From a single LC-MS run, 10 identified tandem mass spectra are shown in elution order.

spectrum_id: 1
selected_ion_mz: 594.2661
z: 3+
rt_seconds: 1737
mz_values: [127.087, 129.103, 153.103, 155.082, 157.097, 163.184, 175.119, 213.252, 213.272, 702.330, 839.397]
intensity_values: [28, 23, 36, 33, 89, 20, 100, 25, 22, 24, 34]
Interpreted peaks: y(1) +R = 175.119, y(6) = 702.330, y(7) +H = 839.397, b(2) +VG = 157.097, a(2) = 129.103, int. GP-CO = 127.087, int. GP = 155.082
First choice: VGAGPMGEQDHGFHADR
Estimated confidence: 90%
Bond coverage: 4 of 16 | Measured neutral mass: 1779.776 Da

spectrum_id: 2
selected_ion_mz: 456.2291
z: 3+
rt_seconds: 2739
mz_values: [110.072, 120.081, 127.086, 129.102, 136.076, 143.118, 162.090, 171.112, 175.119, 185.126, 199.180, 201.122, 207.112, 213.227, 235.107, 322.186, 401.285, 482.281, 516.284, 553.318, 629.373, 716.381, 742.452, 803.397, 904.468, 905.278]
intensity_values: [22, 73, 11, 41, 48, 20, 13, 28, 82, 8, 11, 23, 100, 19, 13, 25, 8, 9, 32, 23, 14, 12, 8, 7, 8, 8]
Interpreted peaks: y(1) +R = 175.119, y(4) +AVH = 482.281, y(5) +A = 553.318, y(6) +Y = 716.381, y(8) +TS = 904.468, b(2) +SF = 235.107, a(2) = 207.112, int. AV-CO = 143.118, int. AV = 171.112, imm H = 110.072, imm F = 120.081, imm Y = 136.076
First choice: SFVETSYAAVHR
Estimated confidence: 99%
Bond coverage: 6 of 11 | Measured neutral mass: 1365.665 Da

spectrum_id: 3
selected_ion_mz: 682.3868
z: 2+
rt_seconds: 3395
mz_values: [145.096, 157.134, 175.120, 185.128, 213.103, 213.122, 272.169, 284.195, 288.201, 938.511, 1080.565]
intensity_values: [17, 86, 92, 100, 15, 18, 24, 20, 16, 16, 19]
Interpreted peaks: y(1) +R = 175.120, y(2) +P = 272.169, y(8) = 938.511, y(10) +AA = 1080.565, b(2) +AI = 185.128, b(3) +V = 284.195, a(2) = 157.134
First choice: AIVAASDTLHIPR
Estimated confidence: 90%
Bond coverage: 5 of 12 | Measured neutral mass: 1362.759 Da

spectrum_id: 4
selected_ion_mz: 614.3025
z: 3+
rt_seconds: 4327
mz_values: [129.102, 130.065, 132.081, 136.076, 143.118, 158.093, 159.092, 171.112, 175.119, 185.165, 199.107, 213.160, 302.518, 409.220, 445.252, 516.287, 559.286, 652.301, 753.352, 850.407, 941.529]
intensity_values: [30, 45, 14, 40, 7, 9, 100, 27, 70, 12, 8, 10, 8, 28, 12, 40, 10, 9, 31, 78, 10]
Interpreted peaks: y(1) +R = 175.119, y(3) +AY = 409.220, y(5) +QD = 652.301, y(6) +T = 753.352, y(7) +P = 850.407, y(1)-NH3 = 158.093, int. PT-CO = 171.112, int. PT = 199.107, imm Y = 136.076, imm W = 159.092
First choice: KYDVEAWVPTQDAYR
Estimated confidence: 90%
Bond coverage: 5 of 14 | Measured neutral mass: 1839.886 Da

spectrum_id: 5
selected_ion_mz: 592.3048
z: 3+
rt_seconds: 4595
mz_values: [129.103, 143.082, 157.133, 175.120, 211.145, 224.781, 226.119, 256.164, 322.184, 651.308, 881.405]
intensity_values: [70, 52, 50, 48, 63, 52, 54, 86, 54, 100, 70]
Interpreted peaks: y(1) +R = 175.120, y(2) +F = 322.184, y(3)++ +E = 226.119, y(5) +AE = 651.308, y(7) +TE = 881.405, b(2) +AA = 143.082, b(3) +L = 256.164
First choice: AALAALTGPQTEAEEFR
Estimated confidence: 90%
Bond coverage: 7 of 16 | Measured neutral mass: 1773.893 Da

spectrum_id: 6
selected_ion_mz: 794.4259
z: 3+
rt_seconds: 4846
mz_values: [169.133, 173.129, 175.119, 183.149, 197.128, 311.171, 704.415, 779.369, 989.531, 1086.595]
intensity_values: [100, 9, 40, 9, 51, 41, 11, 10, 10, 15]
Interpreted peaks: y(1) +R = 175.119, y(6) = 704.415, y(9) +PTS = 989.531, y(10) +P = 1086.595, b(2) +PV = 197.128, b(3) +N = 311.171, a(2) = 169.133
First choice: PVNPQLVDREFPPTSPYLVGR
Estimated confidence: 90%
Bond coverage: 6 of 20 | Measured neutral mass: 2380.256 Da

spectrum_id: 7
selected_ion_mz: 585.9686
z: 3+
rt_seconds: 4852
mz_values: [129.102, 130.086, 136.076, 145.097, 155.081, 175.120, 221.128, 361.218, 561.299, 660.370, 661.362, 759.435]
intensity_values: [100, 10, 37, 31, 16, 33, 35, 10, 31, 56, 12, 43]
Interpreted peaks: y(1) +R = 175.120, y(3) +VS = 361.218, y(5) +AE = 561.299, y(6) +V = 660.370, y(7) +V = 759.435, b(2)-H2O = 155.081, a(2) = 145.097
First choice: ATTFFDDAKVVAEVSR
Estimated confidence: 90%
Bond coverage: 5 of 15 | Measured neutral mass: 1754.884 Da

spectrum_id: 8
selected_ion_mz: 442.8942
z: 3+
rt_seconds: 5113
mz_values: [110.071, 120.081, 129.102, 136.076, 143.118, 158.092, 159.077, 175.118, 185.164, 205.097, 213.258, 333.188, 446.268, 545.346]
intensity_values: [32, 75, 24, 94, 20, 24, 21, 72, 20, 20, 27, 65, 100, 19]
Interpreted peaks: y(1) +R = 175.118, y(3) +SA = 333.188, y(4) +L = 446.268, y(5) +V = 545.346, b(2) +FG = 205.097, y(1)-NH3 = 158.092, int. SA = 159.077, imm F = 120.081, imm Y = 136.076
First choice: FGADDYLVLSAR
Estimated confidence: 90%
Bond coverage: 5 of 11 | Measured neutral mass: 1325.661 Da

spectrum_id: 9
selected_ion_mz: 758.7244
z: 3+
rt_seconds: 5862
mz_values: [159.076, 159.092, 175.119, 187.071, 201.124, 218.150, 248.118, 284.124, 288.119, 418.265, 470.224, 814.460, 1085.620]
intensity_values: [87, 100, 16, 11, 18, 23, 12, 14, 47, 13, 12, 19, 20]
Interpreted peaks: y(2) +AK = 218.150, y(4) +TV = 418.265, y(8) = 814.460, y(11) +GIT = 1085.620, b(2) +TG = 159.076, b(3) +E = 288.119, y(2)-NH3 = 201.124, int. GE = 187.071, int. PDA = 284.124, imm W = 159.092
First choice: TGEWFGFQHVGITPDAITVAK
Estimated confidence: 90%
Bond coverage: 6 of 20 | Measured neutral mass: 2273.151 Da

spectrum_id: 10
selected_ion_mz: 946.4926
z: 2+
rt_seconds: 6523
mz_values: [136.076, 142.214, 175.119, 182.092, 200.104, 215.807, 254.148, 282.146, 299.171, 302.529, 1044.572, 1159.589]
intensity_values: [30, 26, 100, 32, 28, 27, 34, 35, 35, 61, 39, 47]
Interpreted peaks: y(1) +R = 175.119, y(10) = 1044.572, y(11) +D = 1159.589, b(2) +QA = 200.104, b(3) +V = 299.171, b(2)-H2O = 182.092, b(3)-NH3 = 282.146
First choice: QAVTSFVDVVDSAAVLDR
Estimated confidence: 90%
Bond coverage: 5 of 17 | Measured neutral mass: 1890.971 Da

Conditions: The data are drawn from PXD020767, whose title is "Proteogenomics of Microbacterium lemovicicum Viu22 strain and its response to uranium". Derived from Microbacterium sp. LEw-1055. Recorded for this sample: strain: Viu22. The enzyme used for digestion was trypsin. Measurements were performed with Q Exactive HF as the instrument.